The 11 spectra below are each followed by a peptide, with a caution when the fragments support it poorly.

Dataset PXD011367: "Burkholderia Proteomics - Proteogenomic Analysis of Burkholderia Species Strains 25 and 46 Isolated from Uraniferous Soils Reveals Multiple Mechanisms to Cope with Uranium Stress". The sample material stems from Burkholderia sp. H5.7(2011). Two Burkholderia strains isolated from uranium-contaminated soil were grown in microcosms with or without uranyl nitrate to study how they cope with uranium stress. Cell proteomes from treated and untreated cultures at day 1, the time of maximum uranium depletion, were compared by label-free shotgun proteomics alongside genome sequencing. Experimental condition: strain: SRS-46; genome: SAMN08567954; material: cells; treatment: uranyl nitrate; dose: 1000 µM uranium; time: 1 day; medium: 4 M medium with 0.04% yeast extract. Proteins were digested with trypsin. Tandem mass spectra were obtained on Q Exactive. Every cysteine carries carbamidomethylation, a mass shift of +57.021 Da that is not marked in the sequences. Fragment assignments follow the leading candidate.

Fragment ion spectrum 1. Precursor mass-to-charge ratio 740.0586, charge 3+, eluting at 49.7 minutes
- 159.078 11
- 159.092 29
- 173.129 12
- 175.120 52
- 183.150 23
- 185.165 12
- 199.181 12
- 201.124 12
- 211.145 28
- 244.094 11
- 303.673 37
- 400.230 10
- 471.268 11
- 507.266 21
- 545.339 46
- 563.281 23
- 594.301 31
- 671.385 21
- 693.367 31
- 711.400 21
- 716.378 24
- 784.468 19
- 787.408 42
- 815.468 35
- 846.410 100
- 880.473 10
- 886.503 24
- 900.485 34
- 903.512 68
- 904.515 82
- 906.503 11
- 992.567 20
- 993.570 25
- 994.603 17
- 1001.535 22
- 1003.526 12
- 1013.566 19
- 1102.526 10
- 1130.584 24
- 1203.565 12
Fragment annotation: none made
Shortlist: no peptide assigned

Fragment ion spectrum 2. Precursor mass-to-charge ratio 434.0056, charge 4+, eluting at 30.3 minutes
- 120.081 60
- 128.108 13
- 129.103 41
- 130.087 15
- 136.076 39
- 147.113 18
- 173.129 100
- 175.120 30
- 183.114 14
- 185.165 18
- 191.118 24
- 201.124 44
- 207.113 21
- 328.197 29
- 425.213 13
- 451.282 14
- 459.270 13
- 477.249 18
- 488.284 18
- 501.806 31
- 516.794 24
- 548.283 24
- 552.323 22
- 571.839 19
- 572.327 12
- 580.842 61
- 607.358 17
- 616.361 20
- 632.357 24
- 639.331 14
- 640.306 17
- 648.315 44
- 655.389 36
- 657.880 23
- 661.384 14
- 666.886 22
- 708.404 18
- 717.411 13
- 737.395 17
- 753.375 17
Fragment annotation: 173.129 a2 | 580.842 y10++ | 201.124 b2 | 129.103 y1-H2O | 501.806 y8++ | 657.880 y12-H2O++ | 666.886 y12++ | 552.323 y9++ | 616.361 y11++ | 571.839 y10-H2O++ | 147.113 y1 | 708.404 y13-H2O++ | 607.358 y11-H2O++ | 130.087 y1-NH3 | 183.114 b2-H2O | 451.282 y7++ | 717.411 y13++ | 572.327 y10-NH3++
Shortlist:
#1 TVVTTAGTTSERLLRK, almost certain

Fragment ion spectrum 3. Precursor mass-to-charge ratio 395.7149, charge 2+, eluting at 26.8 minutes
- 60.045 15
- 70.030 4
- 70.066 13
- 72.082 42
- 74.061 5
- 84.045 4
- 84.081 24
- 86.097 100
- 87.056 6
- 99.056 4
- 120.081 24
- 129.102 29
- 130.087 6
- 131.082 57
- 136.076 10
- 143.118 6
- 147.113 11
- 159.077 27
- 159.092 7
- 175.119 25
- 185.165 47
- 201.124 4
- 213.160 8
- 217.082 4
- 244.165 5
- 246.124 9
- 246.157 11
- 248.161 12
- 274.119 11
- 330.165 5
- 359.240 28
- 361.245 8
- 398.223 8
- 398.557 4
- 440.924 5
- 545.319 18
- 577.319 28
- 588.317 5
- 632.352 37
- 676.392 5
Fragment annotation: 86.097 immonium L/I | 131.082 a2 | 632.352 y5 | 359.240 y3 | 159.077 b2 | 175.119 y1 | 545.319 y4 | 60.045 a1 | 246.157 y2 | 274.119 SW internal | 246.124 SW-CO internal | 159.092 immonium W
Shortlist:
#1 SASWIAR, highly likely

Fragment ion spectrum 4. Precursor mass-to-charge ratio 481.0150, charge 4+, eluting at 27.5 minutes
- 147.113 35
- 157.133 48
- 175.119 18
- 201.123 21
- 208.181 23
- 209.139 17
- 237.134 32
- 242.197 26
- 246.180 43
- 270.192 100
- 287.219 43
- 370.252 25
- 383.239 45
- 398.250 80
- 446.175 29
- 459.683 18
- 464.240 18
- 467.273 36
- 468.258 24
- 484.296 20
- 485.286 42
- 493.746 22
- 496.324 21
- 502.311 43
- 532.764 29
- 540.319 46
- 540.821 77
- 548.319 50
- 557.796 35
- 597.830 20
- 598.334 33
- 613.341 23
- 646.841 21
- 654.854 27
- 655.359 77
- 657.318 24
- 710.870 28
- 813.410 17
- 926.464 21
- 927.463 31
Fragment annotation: none made
Shortlist: unidentified

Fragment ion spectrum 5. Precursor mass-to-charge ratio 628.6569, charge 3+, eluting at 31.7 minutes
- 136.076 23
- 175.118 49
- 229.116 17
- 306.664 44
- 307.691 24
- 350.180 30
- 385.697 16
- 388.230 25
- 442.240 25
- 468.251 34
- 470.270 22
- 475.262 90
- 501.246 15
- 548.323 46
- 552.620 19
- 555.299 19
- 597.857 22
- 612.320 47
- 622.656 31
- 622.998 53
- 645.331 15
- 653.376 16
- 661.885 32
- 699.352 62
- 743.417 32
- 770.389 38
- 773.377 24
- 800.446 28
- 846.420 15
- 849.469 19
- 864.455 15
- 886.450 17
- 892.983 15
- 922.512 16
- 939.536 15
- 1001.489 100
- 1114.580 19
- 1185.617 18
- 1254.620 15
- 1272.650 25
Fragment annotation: none made
Shortlist: none found

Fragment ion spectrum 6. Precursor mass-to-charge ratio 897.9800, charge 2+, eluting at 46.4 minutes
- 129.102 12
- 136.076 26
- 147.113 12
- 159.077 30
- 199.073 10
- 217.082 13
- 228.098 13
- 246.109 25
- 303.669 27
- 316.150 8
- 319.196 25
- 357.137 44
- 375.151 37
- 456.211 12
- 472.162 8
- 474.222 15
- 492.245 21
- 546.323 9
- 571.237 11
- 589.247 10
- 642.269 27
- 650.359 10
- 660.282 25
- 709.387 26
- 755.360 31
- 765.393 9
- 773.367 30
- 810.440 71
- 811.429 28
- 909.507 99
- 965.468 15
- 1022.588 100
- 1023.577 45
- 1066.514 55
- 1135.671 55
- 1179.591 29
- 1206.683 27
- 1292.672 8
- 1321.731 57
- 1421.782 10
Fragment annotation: none made
Shortlist: unidentified

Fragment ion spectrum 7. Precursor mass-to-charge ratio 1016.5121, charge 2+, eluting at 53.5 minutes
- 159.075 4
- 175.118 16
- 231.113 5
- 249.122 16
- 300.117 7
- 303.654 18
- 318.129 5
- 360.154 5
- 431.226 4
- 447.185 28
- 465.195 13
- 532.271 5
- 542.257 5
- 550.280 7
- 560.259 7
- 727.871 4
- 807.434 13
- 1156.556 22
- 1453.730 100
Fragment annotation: none made
Shortlist: unassigned

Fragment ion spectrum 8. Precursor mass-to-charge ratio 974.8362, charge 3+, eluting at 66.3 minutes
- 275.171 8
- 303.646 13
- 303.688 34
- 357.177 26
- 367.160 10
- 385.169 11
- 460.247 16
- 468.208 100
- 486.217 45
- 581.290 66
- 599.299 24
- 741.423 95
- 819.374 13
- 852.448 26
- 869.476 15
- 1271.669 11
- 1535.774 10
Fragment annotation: none made
Shortlist: unknown

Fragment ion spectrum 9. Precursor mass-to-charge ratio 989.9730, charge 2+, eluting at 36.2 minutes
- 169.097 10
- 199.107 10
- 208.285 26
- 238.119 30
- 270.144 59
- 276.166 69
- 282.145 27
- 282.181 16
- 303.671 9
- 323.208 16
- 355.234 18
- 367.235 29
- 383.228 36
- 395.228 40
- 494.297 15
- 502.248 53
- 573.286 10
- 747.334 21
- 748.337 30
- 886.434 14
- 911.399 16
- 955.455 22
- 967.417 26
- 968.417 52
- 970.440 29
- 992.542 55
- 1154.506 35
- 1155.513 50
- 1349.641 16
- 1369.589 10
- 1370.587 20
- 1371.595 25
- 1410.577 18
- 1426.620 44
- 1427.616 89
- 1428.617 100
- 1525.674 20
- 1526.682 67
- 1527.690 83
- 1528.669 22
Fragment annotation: none made
Shortlist: none found

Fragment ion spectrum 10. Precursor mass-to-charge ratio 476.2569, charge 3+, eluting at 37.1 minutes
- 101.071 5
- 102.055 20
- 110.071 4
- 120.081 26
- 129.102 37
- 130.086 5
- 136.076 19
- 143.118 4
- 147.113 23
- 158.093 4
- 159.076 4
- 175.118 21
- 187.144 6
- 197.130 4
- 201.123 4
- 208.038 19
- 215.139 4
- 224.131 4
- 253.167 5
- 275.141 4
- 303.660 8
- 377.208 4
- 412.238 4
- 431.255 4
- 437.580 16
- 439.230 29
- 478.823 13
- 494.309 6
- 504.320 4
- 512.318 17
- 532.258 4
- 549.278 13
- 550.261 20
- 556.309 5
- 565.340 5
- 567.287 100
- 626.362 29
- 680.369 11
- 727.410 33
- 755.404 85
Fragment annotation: none made
Shortlist: no reliable match

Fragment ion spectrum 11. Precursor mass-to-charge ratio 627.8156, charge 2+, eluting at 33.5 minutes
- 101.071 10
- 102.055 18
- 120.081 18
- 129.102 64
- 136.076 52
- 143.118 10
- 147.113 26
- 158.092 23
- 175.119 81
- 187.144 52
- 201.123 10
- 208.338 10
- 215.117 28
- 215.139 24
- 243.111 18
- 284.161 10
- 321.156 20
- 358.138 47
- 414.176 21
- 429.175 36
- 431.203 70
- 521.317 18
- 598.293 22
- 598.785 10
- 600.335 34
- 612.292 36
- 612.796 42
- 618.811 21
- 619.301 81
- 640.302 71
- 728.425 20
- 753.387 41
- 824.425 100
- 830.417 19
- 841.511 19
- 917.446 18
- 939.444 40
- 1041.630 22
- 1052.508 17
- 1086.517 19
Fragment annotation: 824.425 y8 | 619.301 precursor-NH3++ | 640.302 y6 | 431.203 b4 | 129.102 y1-H2O | 136.076 immonium Y | 753.387 y7 | 939.444 y9 | 147.113 y1 | 618.811 precursor-H2O++ | 201.123 y2-NH3
Shortlist:
#1 LMADAIAGYMAK, more likely than not